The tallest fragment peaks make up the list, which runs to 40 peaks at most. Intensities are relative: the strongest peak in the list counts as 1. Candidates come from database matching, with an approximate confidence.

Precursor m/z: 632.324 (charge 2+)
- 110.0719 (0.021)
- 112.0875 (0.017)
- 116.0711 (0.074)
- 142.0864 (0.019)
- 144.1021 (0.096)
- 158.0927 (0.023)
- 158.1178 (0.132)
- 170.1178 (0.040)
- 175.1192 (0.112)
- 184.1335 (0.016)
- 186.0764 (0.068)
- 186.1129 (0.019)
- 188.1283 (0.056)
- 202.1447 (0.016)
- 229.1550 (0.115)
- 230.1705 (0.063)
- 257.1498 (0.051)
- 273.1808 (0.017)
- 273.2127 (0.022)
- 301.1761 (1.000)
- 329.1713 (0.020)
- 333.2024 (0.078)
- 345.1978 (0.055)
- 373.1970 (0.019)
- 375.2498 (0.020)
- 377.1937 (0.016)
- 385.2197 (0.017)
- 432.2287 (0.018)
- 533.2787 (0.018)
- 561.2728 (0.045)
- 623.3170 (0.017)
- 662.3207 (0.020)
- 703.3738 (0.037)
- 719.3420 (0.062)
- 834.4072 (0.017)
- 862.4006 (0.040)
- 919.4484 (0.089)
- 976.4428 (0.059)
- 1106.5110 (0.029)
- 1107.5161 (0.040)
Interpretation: [TMT6plex]-DSETGE[Methyl]NIR [high]
Formula: C48[13C]4H87N14[15N]O21
Monoisotopic mass: 1262.6305 Da
Order taken from the database: none
Peak annotations: 112.09 (imm R-NH3); 158.09 (y1-NH3); 175.12 (y1); 230.17 (whole tag); 345.20 (b1); 385.22 (y3-NH3); 432.23 (b2); 533.28 (a3); 561.27 (b3); 623.32 (parent-H2O 2+); 662.32 (b4); 703.37 (y6); 719.34 (b5); 834.41 (a6); 862.40 (b6); 919.45 (y8); 976.44 (b7)

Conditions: Biological source: Mus musculus. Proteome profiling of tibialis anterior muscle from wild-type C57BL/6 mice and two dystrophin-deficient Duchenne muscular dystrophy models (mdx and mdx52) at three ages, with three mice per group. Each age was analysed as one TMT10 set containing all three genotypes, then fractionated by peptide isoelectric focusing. Sample conditions: strain: C57BL/6 background; material: tibialis anterior muscle; health: mixed: healthy and Duchenne muscular dystrophy models; multiplexed genotypes: wild type, mdx, mdx52 (3 mice each); fraction: IEF fraction 33. The digest was prepared with trypsin. Acquired on Q Exactive with HCD.